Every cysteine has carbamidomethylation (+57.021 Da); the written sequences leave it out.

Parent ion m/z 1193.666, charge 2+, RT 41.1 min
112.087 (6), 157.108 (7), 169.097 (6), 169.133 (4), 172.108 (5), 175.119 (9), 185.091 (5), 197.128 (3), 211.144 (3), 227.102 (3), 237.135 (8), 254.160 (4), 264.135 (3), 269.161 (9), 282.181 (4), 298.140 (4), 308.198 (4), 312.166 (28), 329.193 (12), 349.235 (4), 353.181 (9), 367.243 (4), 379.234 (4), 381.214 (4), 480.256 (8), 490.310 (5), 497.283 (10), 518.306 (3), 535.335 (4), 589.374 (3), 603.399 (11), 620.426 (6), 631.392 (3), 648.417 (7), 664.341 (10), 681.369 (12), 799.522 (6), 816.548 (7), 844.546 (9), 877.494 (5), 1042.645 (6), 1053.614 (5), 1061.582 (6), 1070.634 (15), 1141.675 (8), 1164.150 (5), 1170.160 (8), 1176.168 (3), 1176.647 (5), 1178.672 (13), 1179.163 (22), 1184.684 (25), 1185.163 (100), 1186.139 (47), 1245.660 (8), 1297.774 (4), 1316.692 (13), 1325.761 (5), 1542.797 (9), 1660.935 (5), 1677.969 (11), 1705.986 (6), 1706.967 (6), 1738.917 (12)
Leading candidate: RPLPALPVPEAPSPSPVPSPAPGR [0.99]
Elemental formula: C109H176N30O30 | Theoretical neutral mass: 2385.3169 Da | Neutral mass: 2385.317 Da | Order not fixed by the main ion series: R1-P2, P4-A5, P7-V8, P9-E10, P12-S13, P14-S15, P16-V17, P18-S19, P20-A21, P22-G23
Fragment ions:
1185.16 → p-NH3²⁺
312.17 → y3-NH3
1070.63 → b10
1316.69 → y14
329.19 → y3
681.37 → y7
1738.92 → y18
1677.97 → a17
497.28 → y5
664.34 → y7-NH3
1542.80 → y16
844.55 → b8
175.12 → y1
353.18 → APSP internal
237.14 → b2-NH3
480.26 → y5-NH3
1245.66 → y13
1141.68 → b11
816.55 → a8
157.11 → y1-H2O
648.42 → b6
1705.99 → b17
112.09 → imm(R-NH3)
169.10 → PA internal
1042.65 → a10
1061.58 → y11
620.43 → a6
1053.61 → b10-NH3
185.09 → PS internal
877.49 → y9
1325.76 → b13
379.23 → PLPA internal
367.24 → b3
282.18 → LPA internal
349.24 → b3-H2O
308.20 → PLP internal
535.34 → b5
298.14 → PEA internal
254.16 → b2
169.13 → PV-CO internal
381.21 → PSPV internal
631.39 → b6-NH3
589.37 → PLPALP internal
518.31 → b5-NH3
211.14 → PL internal
227.10 → PE internal
197.13 → PV internal

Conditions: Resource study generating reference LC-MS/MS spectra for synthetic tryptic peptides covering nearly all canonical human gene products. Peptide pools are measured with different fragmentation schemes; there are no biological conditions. The sample: run type: standard. Fragmentation mode: HCD. Sample: chemically synthesised peptides.